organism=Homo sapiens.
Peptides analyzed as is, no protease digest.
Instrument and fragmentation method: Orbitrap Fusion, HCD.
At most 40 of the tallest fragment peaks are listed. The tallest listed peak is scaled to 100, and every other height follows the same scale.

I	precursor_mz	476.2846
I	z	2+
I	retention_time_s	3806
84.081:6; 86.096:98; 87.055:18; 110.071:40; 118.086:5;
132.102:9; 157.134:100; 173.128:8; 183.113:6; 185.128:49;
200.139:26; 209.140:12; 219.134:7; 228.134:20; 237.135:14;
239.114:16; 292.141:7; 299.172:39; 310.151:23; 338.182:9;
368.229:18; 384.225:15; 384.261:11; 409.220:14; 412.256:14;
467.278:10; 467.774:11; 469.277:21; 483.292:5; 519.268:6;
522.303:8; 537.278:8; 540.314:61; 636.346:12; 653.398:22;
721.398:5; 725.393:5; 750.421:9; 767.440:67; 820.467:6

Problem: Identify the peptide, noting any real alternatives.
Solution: ALNIATHVL [99%]

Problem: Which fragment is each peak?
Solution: 132.10 = y1+, 368.23 = y3+, 469.28 = y4+, 540.31 = y5+, 653.40 = y6+, 767.44 = y7+, 384.23 = y7++, 185.13 = b2+, 299.17 = b3+, 412.26 = b4+, 483.29 = b5+, 721.40 = b7+, 820.47 = b8+, 522.30 = y5-H2O+, 750.42 = y7-NH3+, 157.13 = a2+, 384.26 = a4+, 467.28 = prec-H2O++, 467.77 = prec-NH3++, 200.14 = int. LN-CO, 209.14 = int. HV-CO, 228.13 = int. LN, 237.14 = int. HV, 239.11 = int. TH, 292.14 = int. ATH-H2O, 310.15 = int. ATH, 338.18 = int. THV, 409.22 = int. ATHV, 86.10 = immonium L/I, 87.06 = immonium N, 110.07 = immonium H

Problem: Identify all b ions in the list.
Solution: b2, b3, b4, b5, b7 and b8.

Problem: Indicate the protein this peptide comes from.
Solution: tRNA (cytidine(32)/guanosine(34)-2'-O)-methyltransferase (FTSJ1, Q9UET6), residues 139 to 147.